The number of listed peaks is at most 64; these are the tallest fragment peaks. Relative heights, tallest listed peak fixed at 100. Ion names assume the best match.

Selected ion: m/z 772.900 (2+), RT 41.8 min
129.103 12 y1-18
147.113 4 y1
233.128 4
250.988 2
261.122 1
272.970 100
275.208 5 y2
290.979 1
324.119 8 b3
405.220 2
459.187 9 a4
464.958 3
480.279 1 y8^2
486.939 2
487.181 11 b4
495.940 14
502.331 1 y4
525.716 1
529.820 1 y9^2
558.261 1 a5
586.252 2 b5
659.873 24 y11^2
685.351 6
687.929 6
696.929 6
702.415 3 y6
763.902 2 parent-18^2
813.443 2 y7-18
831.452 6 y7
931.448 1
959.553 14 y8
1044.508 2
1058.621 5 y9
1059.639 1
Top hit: [Gln->pyro-Glu]-QDPYVKEAENLKK (99%)
Formula: C69H109N17O23; Explained intensity: 42%; Bond coverage: 9 of 12; From protein: Interferon gamma (IFNG, P01579); Protein's organism: Homo sapiens; Order taken from the database: Q1-D2, A8-E9, N10-L11

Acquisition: Derived from Homo sapiens. Precursors were fragmented using HCD.